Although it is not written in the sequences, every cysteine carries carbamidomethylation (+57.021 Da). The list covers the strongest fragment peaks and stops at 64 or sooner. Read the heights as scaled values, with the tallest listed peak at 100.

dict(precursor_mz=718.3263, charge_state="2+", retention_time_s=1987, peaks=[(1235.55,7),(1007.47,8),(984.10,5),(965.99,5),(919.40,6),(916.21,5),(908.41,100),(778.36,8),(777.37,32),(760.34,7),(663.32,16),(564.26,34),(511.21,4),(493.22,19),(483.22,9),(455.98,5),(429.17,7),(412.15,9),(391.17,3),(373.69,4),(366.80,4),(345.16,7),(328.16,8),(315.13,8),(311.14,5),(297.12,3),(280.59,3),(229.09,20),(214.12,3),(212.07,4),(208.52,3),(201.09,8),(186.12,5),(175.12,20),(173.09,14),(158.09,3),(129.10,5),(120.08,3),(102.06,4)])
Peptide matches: {"AENNVMNVAGCTR": "confident, 99%"}
Calculated mass: 1434.6344 Da
Precursor error: +2.6 ppm
Intensity explained: 80%
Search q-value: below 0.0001
Protein: N-acetylmuramic acid 6-phosphate etherase (yfeU, A0A0B7GWM3)
Residues: 239-251
Observed mass: 1434.638 Da
Fragment annotation:
175.12	y1
493.22	y4
564.26	y5
663.32	y6
777.37	y7
908.41	y8
1007.47	y9
1235.55	y11
201.09	b2
315.13	b3
429.17	b4
158.09	y1-17
760.34	y7-17
297.12	b3-18
412.15	b4-17
511.21	b5-17
173.09	a2
229.09	internal NN
328.16	internal NNV
345.16	internal NVM
102.06	E immonium

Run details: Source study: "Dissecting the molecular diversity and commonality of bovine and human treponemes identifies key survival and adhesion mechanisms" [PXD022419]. The sample: material: cell pellet. The sample was digested using trypsin. Which instrument? Q Exactive.